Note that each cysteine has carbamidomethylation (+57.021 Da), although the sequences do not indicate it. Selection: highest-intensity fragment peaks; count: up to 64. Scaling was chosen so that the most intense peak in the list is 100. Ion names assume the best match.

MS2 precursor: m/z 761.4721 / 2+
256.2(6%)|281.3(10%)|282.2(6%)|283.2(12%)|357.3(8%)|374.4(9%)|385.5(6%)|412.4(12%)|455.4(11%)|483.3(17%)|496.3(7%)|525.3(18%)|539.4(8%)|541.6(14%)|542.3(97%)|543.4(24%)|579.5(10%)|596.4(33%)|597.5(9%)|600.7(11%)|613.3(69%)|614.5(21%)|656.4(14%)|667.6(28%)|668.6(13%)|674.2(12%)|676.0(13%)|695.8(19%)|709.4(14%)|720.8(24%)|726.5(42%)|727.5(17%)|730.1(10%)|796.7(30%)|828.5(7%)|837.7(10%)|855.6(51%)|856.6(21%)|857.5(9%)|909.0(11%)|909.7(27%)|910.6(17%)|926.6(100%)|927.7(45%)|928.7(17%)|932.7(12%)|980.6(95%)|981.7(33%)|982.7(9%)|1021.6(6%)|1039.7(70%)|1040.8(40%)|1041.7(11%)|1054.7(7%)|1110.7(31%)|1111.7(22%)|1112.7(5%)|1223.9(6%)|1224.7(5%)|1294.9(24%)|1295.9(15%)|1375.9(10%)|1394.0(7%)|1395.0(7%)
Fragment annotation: 374.4 [y3 +NLK] | 542.3 [y5 +PA] | 613.3 [y6 +A] | 726.5 [y7 +L] | 855.6 [y8 +E] | 926.6 [y9 +A] | 1039.7 [y10 +L] | 1110.7 [y11 +A] | 1223.9 [y12 +L] | 1294.9 [y13 +A] | 1394.0 [y14 +V] | 412.4 [b4] | 483.3 [b5 +A] | 596.4 [b6 +L] | 667.6 [b7 +A] | 796.7 [b8 +E] | 909.7 [b9 +L] | 980.6 [b10 +A] | 539.4 [b11++ +P] | 1375.9 [b14 +ANL] | 357.3 [y3-NH3] | 525.3 [y5-NH3] | 709.4 [y7-NH3] | 1021.6 [y10-H2O] | 281.3 [b3-H2O] | 579.5 [b6-NH3] | 455.4 [a5 or b9++] | 543.4 [y5 isotope] | 597.5 [b6 isotope] | 668.6 [b7 isotope] | 727.5 [y7 isotope] | 856.6 [y8 isotope] | 910.6 [b9 isotope] | 927.7 [y9 isotope] | 981.7 [b10 isotope] | 1040.8 [y10 isotope] | 1111.7 [y11 isotope] | 1224.7 [y12 isotope] | 1295.9 [y13 isotope] | 1395.0 [y14 isotope]
Peptide call: KVALALAELAPANLK
Chance of being right: 99%
Alternatives: n/a
Modified residues: none
Formula: C70H124N18O19
Calculated mass: 1520.9290 Da
Mass error: +0.4 ppm
Share of listed intensity explained: 80%
Order not shown by the fragments: N13-L14

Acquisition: For digestion, trypsin was used. Acquired on LTQ Orbitrap Velos. Fragments were measured at unit resolution, so match them within 0.5 m/z.